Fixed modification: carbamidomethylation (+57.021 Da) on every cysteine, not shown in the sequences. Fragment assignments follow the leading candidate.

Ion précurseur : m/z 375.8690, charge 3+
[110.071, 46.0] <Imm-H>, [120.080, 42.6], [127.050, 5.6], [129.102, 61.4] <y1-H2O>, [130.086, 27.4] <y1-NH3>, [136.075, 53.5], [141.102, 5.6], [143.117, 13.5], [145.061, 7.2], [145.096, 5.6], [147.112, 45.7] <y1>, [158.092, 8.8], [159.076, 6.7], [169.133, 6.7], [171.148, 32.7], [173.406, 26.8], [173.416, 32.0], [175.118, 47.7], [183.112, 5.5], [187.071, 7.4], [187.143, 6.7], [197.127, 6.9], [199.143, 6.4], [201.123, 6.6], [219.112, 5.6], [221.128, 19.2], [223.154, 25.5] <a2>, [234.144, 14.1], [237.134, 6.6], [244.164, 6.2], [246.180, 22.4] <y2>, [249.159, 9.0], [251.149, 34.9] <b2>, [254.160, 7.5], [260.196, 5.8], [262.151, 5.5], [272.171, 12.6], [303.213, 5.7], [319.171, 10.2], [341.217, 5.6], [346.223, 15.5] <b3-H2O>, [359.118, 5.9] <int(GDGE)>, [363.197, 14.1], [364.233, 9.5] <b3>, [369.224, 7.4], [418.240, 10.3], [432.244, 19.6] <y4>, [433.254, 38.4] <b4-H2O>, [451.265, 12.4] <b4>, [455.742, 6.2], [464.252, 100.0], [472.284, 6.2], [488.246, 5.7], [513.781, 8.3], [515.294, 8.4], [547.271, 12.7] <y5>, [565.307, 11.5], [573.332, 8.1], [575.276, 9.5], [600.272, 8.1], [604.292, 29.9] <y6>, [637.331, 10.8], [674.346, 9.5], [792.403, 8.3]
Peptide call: HLLSAGDGEVK
ID confidence: high
Also possible: none close
Formula: C48H80N14O17 | Calculated monoisotopic mass: 1124.5826 Da | Matched intensity: 37% | Cleavages seen: 8 of 10 | Source protein: THO complex subunit 6 (THOC6, Q86W42) | Taxon: Homo sapiens | Residues the ladder does not order: H1-L2, G8-E9

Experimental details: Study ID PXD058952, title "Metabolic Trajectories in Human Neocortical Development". The biological material was derived from Homo sapiens. Proteins were digested with trypsin. The instrument in this experiment was Orbitrap Fusion; ions were fragmented by HCD.